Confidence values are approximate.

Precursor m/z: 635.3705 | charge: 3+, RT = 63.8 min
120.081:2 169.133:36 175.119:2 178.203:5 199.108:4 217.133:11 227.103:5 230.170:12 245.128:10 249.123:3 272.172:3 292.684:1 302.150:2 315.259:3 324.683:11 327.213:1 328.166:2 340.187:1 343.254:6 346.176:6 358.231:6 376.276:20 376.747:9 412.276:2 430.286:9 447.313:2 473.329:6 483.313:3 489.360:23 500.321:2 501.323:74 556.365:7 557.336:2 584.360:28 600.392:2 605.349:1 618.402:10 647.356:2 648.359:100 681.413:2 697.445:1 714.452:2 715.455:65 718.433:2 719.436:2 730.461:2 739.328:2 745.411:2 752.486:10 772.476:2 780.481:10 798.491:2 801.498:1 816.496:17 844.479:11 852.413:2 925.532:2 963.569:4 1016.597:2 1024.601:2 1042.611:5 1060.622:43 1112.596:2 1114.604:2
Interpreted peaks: 376.28 y1 +K(tmt), 489.36 y2 +L, 618.40 y3 +E, 715.46 y4 +P, 358.23 y4 2+, 816.50 y5 +T, 963.57 y6 +F, 1060.62 y7 +P, 343.25 b1 +(tmt)-L, 430.29 b2 +S, 501.32 b3 +A, 648.36 b4 +M(ox), 745.41 b5 +P, 844.48 b6 +V, 600.39 y3-H2O, 697.45 y4-H2O, 798.49 y5-H2O, 1042.61 y7-H2O, 412.28 b2-H2O, 483.31 b3-H2O, 584.36 b4-CH4SO, 681.41 b5-CH4SO, 780.48 b6-CH4SO, 1024.60 b8-CH4SO, 315.26 a1, 473.33 a3, 199.11 int(TP), 217.13 int(PF-CO), 227.10 int(PE), 245.13 int(PF), 249.12 int(FT), 328.17 int(PFT-H2O), 340.19 int(PEL), 346.18 int(PFT), 120.08 imm F, 230.17 cleaved tag
Suggested sequence: (tmt)-LSAM(ox)PVPFTPELK(tmt)
Assignment confidence: confident, 99%
Mods: a TMT 6/10/11-plex tag on the N-terminus, oxidation on M4 and a TMT 6/10/11-plex tag on K13
Chemical formula: C83[13C]8H148N16[15N]2O23S
Calculated mass: 1903.0895 Da
Mass error: +0.1 ppm
Precursor neutral mass: 1903.090 Da

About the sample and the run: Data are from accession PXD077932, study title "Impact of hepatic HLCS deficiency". Taxonomy: Mus musculus. Experimental condition: run type: fraction series; material: liver; genotype: Hlcs floxed; time: 24 h fasted; tmt mix: eGFP-injected control and iCre-injected Hlcs liver knockout; fraction: 10. Peptides were generated by digestion with trypsin. How were the spectra acquired? On Orbitrap Fusion Lumos, using HCD.